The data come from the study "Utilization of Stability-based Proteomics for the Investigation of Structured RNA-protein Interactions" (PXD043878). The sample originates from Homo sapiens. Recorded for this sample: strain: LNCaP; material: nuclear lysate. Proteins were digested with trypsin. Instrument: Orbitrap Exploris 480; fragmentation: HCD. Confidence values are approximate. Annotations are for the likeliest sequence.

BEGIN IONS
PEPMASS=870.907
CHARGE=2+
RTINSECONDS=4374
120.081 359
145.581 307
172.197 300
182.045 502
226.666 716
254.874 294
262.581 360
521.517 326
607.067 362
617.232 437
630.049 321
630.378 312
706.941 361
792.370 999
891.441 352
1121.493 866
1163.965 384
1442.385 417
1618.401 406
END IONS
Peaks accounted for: 792.370 (b5), 891.441 (b6), 1121.493 (b8)
Top candidate: [TMTpro]-EEGGDVDDLLDM[Oxidation]I - 30%